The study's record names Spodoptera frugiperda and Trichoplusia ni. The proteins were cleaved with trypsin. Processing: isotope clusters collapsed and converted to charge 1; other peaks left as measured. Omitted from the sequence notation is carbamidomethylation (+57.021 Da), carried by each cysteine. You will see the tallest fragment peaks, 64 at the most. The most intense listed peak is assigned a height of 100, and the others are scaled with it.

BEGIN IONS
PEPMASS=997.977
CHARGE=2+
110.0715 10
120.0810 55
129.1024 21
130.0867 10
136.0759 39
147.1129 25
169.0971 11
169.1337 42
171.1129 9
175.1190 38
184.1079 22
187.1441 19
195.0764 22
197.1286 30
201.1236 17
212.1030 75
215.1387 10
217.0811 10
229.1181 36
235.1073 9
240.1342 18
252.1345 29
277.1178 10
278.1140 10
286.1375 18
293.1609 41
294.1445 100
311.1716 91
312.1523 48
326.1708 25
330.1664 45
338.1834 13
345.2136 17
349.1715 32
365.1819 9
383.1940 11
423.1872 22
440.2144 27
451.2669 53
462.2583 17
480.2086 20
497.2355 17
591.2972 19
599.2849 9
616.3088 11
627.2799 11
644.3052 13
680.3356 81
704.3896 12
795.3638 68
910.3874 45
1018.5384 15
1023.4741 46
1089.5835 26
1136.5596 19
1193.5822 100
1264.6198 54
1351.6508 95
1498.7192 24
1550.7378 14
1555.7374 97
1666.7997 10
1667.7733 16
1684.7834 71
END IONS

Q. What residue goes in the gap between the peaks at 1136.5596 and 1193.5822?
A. Delta = 57.0226; match: glycine (G) (residue mass 57.0215).

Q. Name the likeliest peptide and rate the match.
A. NPVEGFSAGLIDDNDIYR, 0.99

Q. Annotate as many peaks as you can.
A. y_1 175.1190, y_2 338.1834, y_3 451.2669, y_5 680.3356, y_6 795.3638, y_7 910.3874, y_8 1023.4741, y_9 1136.5596, y_10 1193.5822, y_11 1264.6198, y_12 1351.6508, y_13 1498.7192, y_14 1555.7374, y_15 1684.7834, b_2 212.1030, b_3 311.1716, b_4 440.2144, b_5 497.2355, b_6 644.3052, b_2-NH3 195.0764, b_3-H2O 293.1609, b_3-NH3 294.1445, b_4-NH3 423.1872, b_5-NH3 480.2086, b_6-NH3 627.2799, a_2 184.1079, a_6 616.3088, int(PV-CO) 169.1337, int(GL) 171.1129, int(PV) 197.1286, int(VE-CO) 201.1236, int(VE) 229.1181, int(FS) 235.1073, int(VEG) 286.1375, int(PVE) 326.1708, int(PVEG) 383.1940, imm. F 120.0810, imm. Y 136.0759